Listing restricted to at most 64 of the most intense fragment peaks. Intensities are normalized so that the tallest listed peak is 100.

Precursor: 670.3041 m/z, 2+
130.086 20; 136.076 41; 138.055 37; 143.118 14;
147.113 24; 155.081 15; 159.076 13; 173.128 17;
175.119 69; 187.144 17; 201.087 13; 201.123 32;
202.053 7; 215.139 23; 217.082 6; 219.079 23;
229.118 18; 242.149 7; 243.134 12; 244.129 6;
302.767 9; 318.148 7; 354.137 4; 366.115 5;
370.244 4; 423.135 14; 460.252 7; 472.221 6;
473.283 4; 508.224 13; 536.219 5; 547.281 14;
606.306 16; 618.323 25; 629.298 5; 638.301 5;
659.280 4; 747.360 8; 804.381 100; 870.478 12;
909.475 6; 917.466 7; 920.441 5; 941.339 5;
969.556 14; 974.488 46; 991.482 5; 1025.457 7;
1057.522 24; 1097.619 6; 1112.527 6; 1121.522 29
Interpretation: AM[+15.9949]M[+15.9949]GIGEASGLDR
Posterior probability: 99%
Molecular formula: C52H90N16O21S2; Mass error: +2.1 ppm; Share of listed intensity explained: 59%
Assigned peaks: {"804.38": "y8", "175.12": "y1", "974.49": "y10", "201.12": "internal LD-CO", "1121.52": "y11", "618.32": "y6", "1057.52": "y11-CH4SO", "219.08": "b2", "229.12": "internal LD", "155.08": "b2-CH4SO", "547.28": "y5", "423.14": "b4", "159.08": "internal AS", "201.09": "internal EA", "508.22": "a5", "747.36": "y7", "318.15": "internal M[+15.9949]GI", "917.47": "y9", "460.25": "y4", "472.22": "b5-CH4SO", "536.22": "b5", "366.12": "b3", "638.30": "precursor-CH4SO++"}

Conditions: Digest: trypsin. What were the spectra measured on? Q Exactive.